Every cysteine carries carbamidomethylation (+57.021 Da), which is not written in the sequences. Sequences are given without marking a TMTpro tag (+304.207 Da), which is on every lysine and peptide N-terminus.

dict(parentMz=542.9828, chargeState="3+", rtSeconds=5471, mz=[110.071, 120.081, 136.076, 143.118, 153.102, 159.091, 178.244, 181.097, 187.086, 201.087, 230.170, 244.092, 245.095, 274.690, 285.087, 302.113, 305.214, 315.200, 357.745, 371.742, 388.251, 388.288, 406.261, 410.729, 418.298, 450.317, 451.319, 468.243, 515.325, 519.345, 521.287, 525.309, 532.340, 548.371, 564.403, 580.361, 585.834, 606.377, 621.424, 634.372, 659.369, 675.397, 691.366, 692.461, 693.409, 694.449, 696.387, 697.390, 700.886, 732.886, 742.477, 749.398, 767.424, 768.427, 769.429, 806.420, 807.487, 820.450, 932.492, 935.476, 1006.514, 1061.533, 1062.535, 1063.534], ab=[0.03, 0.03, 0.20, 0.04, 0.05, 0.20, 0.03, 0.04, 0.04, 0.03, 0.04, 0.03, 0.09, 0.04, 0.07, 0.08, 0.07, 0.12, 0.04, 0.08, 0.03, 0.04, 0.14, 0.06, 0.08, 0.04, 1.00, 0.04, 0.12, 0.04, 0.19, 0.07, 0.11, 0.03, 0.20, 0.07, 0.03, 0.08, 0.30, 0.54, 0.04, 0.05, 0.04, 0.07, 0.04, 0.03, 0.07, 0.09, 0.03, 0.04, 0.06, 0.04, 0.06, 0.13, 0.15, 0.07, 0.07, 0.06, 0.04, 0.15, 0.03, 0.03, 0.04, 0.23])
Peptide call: SELWDAGIK [confident, 99%]
Chemical formula: C62[13C]14H121N13[15N]4O21
Bonds covered: 7 of 8
Source protein: Histidine--tRNA ligase, cytoplasmic (HARS1, P12081)
Neutral mass: 1625.927 Da
Specificity: one end was not made by the enzyme
Residues whose order the peaks leave open: S1-E2
Assignments: 159.091 -> W immonium, 244.092 -> int. DAG, 302.113 -> int. WD, 305.214 -> tag ion, 451.319 -> y1, 521.287 -> b2, 564.403 -> y2, 606.377 -> a3, 621.424 -> y3, 634.372 -> b3, 692.461 -> y4, 807.487 -> y5, 820.450 -> b4, 935.476 -> b5, 1006.514 -> b6, 1063.534 -> b7

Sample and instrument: Material from Homo sapiens was analysed. Conditions of this sample: strain: GSC456; material: glioblastoma stem cells; health: glioblastoma; fraction: 04. The proteins were cleaved with trypsin. Peptides were fragmented with HCD and the spectra were recorded on Orbitrap Fusion Lumos.